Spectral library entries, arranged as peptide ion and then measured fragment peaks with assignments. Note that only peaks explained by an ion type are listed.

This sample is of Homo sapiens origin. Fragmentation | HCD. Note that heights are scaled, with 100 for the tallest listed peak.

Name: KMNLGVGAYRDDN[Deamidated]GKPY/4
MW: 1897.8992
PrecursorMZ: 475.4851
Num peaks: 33
129.066 5 int. GA
129.103 21 int. GV-CO
136.077 8 imm. Y
157.098 1 int. GV
182.082 1 y(1)
186.125 1 int. GK
207.113 2 int. AY-CO
228.135 4 int. NL
235.110 1 int. AY
246.092 1 int. MN
272.651 6 b(5)++
279.135 100 y(2)
285.158 5 int. NLG
356.175 1 b(3)-H2O
357.159 6 b(3)-NH3
374.187 16 b(3)
448.234 1 int. GAYR
464.253 5 y(4)
470.247 3 b(4)-NH3
483.221 5 y(8)++
487.273 8 b(4)
516.299 4 a(5)
526.285 6 b(5)-H2O
527.268 14 b(5)-NH3
544.294 42 b(5)
550.229 5 int. YRDD
564.755 20 y(9)++
579.282 3 y(5)
600.269 5 y(10)++
615.368 1 a(6)
628.783 29 y(11)++
643.362 5 b(6)
700.385 1 b(7)
Match confidence: confident

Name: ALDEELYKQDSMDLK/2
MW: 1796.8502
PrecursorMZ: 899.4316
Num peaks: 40
129.102 66 y(1)-H2O
130.086 32 y(1)-NH3
136.074 13 imm. Y
147.112 59 y(1)
157.133 29 a(2)
185.128 19 b(2)
201.121 8 int. LD-CO
217.080 5 int. DE-CO
229.115 10 int. LD
242.185 17 y(2)-H2O
243.131 5 int. EL
245.075 25 int. DE
259.089 11 int. EE
260.196 100 y(2)
292.164 5 int. YK
300.154 19 b(3)
356.106 8 int. DEE-H2O
374.117 32 int. DEE
375.223 17 y(3)
429.192 14 b(4)
487.202 17 int. LDEE
540.223 11 b(5)-H2O
558.238 35 b(5)
593.295 47 y(5)
671.322 22 b(6)
685.338 15 y(11)++
708.323 20 y(6)
749.845 13 y(12)++
807.366 31 y(13)++
818.365 20 y(7)-H2O
819.355 27 y(7)-NH3
863.901 5 y(14)++
890.431 16 precursor-H2O++
890.920 12 precursor-NH3++
964.471 55 y(8)
1127.535 66 y(9)
1205.562 29 b(10)
1240.620 31 y(10)
1538.669 36 b(13)
1613.712 5 y(13)
Match confidence: confident

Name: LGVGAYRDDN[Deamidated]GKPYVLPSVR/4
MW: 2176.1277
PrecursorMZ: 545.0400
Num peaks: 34
129.103 52 int. GV-CO
136.076 10 imm. Y
143.119 8 a(2)
157.098 16 int. GV
171.114 19 b(2)
175.120 8 y(1)
186.124 9 int. GK
214.119 3 int. GVG
228.135 6 int. VGA
229.640 7 y(4)++
233.129 27 int. PY-CO
257.162 2 y(2)-NH3
261.125 30 int. PY
285.158 3 int. GVGA
360.193 17 int. PYV
361.225 2 y(3)
441.249 7 y(4)-NH3
458.274 73 y(4)
465.776 45 y(8)++
473.279 3 int. PYVL
558.336 6 y(10)++
571.359 44 y(5)
593.976 5 y(15)+++
615.846 6 y(11)++
617.656 6 y(16)+++
636.664 36 y(17)+++
669.687 13 y(18)+++
670.431 49 y(6)
688.694 33 y(19)+++
689.026 48 y(19)+++ 13C
803.895 3 b(15)++
833.492 33 y(7)
930.546 100 y(8)
954.490 3 y(17)++
Match confidence: probable

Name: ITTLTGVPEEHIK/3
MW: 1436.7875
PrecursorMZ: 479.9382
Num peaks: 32
129.103 8 y(1)-H2O
130.087 2 y(1)-NH3
147.113 3 y(1)
187.145 67 a(2)
197.129 3 b(2)-H2O
203.103 2 int. TT
215.140 37 b(2)
254.152 2 int. GVP
258.146 3 int. TGV
260.199 2 y(2)
298.178 7 b(3)-H2O
316.187 2 b(3)
355.199 3 int. TGVP
367.699 2 y(6)-H2O++
371.233 2 int. LTGV
373.211 2 int. TLTG
376.702 98 y(6)++
493.207 3 int. PEEH
505.272 7 y(9)++
526.304 3 y(4)
561.818 3 y(10)++
569.334 9 b(6)-H2O
587.344 8 b(6)
603.334 5 y(11)-H2O++
612.337 13 y(11)++
653.859 3 y(12)-H2O++
655.346 8 y(5)
662.858 16 y(12)++
668.399 7 b(7)-H2O
752.396 100 y(6)
908.478 10 y(8)
1009.535 17 y(9)
Match confidence: confident